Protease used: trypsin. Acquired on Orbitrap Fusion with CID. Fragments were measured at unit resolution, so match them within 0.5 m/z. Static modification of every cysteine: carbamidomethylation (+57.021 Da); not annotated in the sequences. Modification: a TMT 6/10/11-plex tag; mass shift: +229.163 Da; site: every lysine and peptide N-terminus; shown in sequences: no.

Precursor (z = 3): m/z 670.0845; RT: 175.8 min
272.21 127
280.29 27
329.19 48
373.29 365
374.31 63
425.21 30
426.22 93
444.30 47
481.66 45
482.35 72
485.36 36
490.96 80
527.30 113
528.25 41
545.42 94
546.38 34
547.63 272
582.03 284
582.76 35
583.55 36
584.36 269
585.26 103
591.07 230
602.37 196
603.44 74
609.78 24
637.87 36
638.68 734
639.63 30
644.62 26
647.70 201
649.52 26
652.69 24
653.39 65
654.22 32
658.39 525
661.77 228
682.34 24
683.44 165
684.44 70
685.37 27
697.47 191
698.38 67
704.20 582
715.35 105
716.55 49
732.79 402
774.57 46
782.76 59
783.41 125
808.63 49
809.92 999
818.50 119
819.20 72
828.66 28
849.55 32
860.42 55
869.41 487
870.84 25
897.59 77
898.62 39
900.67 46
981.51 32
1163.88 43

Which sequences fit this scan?
  ALAVVPSLISLIGTATPR, almost certain

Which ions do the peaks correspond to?
m/z 272.21: y2
m/z 373.29: y3
m/z 374.31: y3 13C
m/z 426.22: y4-H2O
m/z 444.30: y4
m/z 485.36: b3
m/z 490.96: b8++
m/z 527.30: y5-H2O
m/z 528.25: y5-H2O 13C
m/z 545.42: y5
m/z 546.38: y5 13C
m/z 547.63: b9++
m/z 582.03: b10-H2O++
m/z 584.36: b4 or y6-H2O
m/z 591.07: b10++
m/z 602.37: y6
m/z 603.44: y6 13C
m/z 638.68: b11-H2O++
m/z 647.70: b11++
m/z 683.44: b5
m/z 684.44: b5 13C
m/z 697.47: y7-H2O
m/z 704.20: b12++
m/z 715.35: y7
m/z 732.79: b13++
m/z 783.41: b14++
m/z 809.92: b15-H2O++
m/z 818.50: b15++
m/z 828.66: y8
m/z 849.55: b7-H2O
m/z 869.41: b16++